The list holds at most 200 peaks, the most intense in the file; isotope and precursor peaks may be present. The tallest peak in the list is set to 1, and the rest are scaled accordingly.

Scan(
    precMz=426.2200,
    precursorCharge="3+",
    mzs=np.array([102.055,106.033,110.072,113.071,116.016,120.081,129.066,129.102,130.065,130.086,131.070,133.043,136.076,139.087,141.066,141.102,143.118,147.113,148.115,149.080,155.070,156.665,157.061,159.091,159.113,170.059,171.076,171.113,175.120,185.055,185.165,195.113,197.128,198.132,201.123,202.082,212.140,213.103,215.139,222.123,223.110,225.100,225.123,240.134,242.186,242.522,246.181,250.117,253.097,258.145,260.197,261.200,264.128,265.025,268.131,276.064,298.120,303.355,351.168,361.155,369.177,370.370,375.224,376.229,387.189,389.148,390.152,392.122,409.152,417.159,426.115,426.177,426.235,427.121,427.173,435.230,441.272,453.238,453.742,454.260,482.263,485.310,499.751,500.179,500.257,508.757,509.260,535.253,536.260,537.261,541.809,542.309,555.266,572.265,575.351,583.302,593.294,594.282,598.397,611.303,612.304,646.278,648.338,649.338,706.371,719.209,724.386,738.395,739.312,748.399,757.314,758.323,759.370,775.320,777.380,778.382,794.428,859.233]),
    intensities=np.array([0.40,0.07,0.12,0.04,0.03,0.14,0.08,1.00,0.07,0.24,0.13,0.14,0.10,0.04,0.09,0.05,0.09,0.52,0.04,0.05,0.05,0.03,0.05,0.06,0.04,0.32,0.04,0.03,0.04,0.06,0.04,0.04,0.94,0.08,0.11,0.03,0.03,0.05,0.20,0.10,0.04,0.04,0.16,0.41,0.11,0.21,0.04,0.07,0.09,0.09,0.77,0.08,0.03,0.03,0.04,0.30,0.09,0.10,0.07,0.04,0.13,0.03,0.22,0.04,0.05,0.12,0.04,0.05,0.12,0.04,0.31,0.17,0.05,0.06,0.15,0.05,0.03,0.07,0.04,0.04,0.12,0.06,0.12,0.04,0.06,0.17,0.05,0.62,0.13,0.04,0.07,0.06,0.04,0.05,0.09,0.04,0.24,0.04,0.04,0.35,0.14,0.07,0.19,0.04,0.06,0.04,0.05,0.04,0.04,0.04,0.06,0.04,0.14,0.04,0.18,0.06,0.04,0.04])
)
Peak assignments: 147.113 -> y1 +K, 260.197 -> y2 +L, 375.224 -> y3 +D, 535.253 -> y4 +C[Carbamidomethyl], 268.131 -> y4++, 648.338 -> y5 +I, 777.380 -> y6 +E, 453.238 -> y7++ +K, 129.102 -> y1-H2O, 130.086 -> y1-NH3, 242.186 -> y2-H2O, 759.370 -> y6-H2O, 508.757 -> y8-H2O++, 225.123 -> b2-H2O, 482.263 -> b4-H2O, 611.303 -> b5-H2O, 724.386 -> b6-H2O, 102.055 -> a1, 215.139 -> a2, 369.177 -> internal EKE-H2O, 387.189 -> internal EKE, 389.148 -> internal IC[Carbamidomethyl]D, 133.043 -> C(cam) immonium, 148.115 -> y1 isotope, 261.200 -> y2 isotope, 376.229 -> y3 isotope, 390.152 -> internal IC[Carbamidomethyl]D isotope, 453.742 -> y7++ isotope, 509.260 -> y8-H2O++ isotope, 536.260 -> y4 isotope, 537.261 -> y4 2nd isotope, 612.304 -> b5-H2O isotope, 649.338 -> y5 isotope, 778.382 -> y6 isotope
Shortlist:
#1 ELEKEIC[Carbamidomethyl]DLK - very high, 99%
Modified residues: carbamidomethylation on C7; Monoisotopic mass: 1275.6381 Da; Precursor error: +0.1 ppm; Backbone bonds with an ion: 7 of 9; Precursor neutral mass: 1275.638 Da; Order not fixed by the main ion series: E1-E3

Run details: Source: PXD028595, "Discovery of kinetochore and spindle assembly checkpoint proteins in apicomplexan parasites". The sample was taken from Plasmodium berghei anka. Conditions of this sample: strain: ANKA; extract: immunoprecipitation (on-bead digest). Instrument of acquisition: Q Exactive HF.